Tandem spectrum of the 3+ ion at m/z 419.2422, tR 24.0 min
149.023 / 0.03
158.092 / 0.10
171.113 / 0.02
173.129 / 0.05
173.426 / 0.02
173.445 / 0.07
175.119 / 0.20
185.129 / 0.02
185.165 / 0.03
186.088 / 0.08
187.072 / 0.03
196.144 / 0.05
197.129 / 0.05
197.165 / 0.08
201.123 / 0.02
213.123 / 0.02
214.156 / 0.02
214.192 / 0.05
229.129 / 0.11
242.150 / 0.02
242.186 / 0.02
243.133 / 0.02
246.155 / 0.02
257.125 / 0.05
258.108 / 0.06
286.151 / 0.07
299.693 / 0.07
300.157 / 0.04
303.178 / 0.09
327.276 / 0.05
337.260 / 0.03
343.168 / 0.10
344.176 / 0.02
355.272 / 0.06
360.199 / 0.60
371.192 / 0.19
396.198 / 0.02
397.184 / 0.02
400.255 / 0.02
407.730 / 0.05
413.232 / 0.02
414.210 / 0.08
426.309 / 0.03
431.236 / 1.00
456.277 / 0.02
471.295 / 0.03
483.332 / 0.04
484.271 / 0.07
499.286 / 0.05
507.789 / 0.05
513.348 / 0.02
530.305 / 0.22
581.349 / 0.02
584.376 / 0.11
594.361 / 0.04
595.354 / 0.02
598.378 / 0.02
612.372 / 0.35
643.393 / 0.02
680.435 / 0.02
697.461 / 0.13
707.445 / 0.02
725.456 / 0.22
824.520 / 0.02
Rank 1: QISLSEPIGRR
Assignment confidence: 0.90
Modifications: none | Chemical formula: C53H94N18O17 | Calculated monoisotopic mass: 1254.7044 Da | Protein match: Transcriptional regulator, SorC family (cggR, Q181U1) | Residues: 28-38 | Order not fixed by the main ion series: Q1-I2, S3-L4, S5-E6, P7-R10
Ions assigned: 175.12 y1 | 598.38 y5 | 299.69 y5^2 | 407.73 y7^2 | 507.79 y9^2 | 242.15 b2 | 158.09 y1-17 | 581.35 y5-17 | 214.16 a2
Probably mixed in: KIIAGELVAGGAR, charge 3, m/z 418.92; its peaks: 242.19 b2 | 246.16 y2 | 303.18 y3 | 355.27 b3 | 360.20 y4 | 426.31 b4 | 431.24 y5 | 483.33 b5 | 530.31 y6 | 612.37 b6 | 643.39 y7 | 725.46 b7 | 824.52 b8

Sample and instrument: Sample organism: Clostridioides difficile 630. Bait RNAs coupled to adaptor-biotin streptavidin Dynabeads M-270; lysate applied, washed, eluted with LDS sample buffer; LC-MS/MS on Orbitrap Fusion. Experimental condition: strain: 630; material: cell lysate; extract: RNA-bait pull-down eluate (streptavidin beads). Enzyme used for proteolysis: trypsin. The instrument in this experiment was Orbitrap Fusion; ions were fragmented by HCD.